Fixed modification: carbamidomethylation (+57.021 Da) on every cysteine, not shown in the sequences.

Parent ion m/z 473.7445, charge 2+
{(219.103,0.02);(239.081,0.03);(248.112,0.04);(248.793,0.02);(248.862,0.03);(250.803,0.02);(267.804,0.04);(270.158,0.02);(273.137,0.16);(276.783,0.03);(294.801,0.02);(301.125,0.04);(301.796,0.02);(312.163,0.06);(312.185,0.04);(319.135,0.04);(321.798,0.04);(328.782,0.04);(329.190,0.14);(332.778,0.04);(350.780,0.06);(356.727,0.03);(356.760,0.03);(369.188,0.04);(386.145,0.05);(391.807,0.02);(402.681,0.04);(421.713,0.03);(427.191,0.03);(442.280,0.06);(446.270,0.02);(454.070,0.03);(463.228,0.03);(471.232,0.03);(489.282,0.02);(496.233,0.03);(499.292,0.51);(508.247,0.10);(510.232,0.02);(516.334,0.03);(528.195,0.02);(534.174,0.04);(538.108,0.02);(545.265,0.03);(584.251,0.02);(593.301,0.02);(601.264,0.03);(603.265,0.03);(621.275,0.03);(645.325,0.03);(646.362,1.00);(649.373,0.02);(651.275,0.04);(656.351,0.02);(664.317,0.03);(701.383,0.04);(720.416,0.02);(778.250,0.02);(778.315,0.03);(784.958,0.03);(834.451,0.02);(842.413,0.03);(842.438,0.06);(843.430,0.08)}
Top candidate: NWFGLPGR
Reliability: 0.99
Molecular formula: C45H63N13O10
Error: -8.1 ppm
Bonds covered: 4 of 7
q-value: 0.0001
Protein: Vitronectin (VTN, Q3ZBS7)
Position in protein: 334-341
Organism: Bos taurus
Measured neutral mass: 945.474 Da
What each peak is:
mz,ion
329.19,y3
442.28,y4
499.29,y5
646.36,y6
301.13,b2
312.16,y3-NH3
601.26,b5-NH3
273.14,a2

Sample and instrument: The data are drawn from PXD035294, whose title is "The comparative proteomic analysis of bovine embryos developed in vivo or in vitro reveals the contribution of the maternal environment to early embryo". Species sampled: Bos taurus. Experimental condition: material: pool of 4 embryos; time: 8-12 cell stage. Digestion of the proteins employed trypsin. Acquisition instrument: timsTOF.